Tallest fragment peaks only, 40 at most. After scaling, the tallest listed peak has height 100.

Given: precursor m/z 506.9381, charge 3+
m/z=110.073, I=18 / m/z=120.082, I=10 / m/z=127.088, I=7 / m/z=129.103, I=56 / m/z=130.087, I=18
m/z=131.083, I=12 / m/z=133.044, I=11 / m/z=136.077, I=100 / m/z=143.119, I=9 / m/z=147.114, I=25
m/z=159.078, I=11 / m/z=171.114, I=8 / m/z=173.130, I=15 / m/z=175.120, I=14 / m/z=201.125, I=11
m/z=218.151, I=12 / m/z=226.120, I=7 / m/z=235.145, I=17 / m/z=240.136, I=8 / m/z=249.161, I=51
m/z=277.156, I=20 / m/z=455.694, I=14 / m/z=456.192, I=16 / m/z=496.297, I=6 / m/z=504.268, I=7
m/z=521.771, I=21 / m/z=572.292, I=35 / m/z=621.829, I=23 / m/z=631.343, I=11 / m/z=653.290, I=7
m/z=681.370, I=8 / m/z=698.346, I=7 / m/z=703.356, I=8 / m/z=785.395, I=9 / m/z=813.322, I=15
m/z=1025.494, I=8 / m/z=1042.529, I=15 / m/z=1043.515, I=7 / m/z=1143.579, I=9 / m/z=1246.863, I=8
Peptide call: IYVTGSLSH[Carbamidomethyl]SAQAK
ID confidence: moderate, 70%
Not ruled out: something unlisted (very low, 30%)
Observed mass: 1517.792 Da
Interpreted peaks:
  147.114 y1
  218.151 y2
  785.395 y7
  1042.529 y10
  521.771 y10^2+
  1143.579 y11
  572.292 y11^2+
  621.829 y12^2+
  703.356 y13^2+
  277.156 b2
  129.103 y1-H2O
  130.087 y1-NH3
  201.125 y2-NH3
  1025.494 y10-NH3
  249.161 a2
  131.083 internal-TG-CO
  159.078 internal-TG
  110.073 immonium H
  136.077 immonium Y

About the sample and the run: The material is from Mus musculus. Proteolysis: trypsin. MS/MS acquired on Q Exactive.